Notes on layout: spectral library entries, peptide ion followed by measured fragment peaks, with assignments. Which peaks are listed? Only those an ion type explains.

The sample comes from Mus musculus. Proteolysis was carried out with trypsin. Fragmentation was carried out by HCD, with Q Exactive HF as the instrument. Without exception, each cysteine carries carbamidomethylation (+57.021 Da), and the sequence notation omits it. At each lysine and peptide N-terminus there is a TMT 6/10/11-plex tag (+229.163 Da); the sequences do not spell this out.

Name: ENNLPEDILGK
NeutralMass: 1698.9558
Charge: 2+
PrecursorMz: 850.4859
# ProductMz;Int.;label
230.170;100.0;intact tag
331.218;5.5;a1
342.130;19.9;internal-PED
359.213;17.7;b1
376.276;17.2;y1
433.298;25.5;y2
445.261;5.9;a2
455.214;7.0;internal-LPED
473.257;10.0;b2
546.380;6.6;y3
559.306;20.3;a3
587.298;61.8;b3
659.465;9.9;y4
672.390;38.0;a4
700.384;38.5;b4
1000.588;35.1;y7
1041.503;9.8;b7
Estimated probability: 99%

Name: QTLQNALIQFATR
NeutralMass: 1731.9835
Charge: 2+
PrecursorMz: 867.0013
# ProductMz;Int.;label
120.081;15.1;Imm-F
158.093;10.4;y1-NH3
175.119;32.4;y1
230.171;100.0;intact tag
259.140;7.1;y2-NH3
330.177;3.4;y3-NH3
330.234;16.3;a1
347.204;3.3;y3
358.229;26.4;b1
427.231;2.7;internal-LQNA
431.282;6.6;a2
459.277;25.1;b2
494.273;5.5;y4
554.351;3.1;b3-H2O
572.361;12.8;b3
622.331;3.7;y5
700.419;11.4;b4
814.464;14.4;b5
885.503;13.1;b6
998.585;9.7;b7
999.588;9.9;b7+i
1033.581;2.5;y9
1034.581;3.2;y9+i
1375.765;2.8;y12
Estimated probability: 99%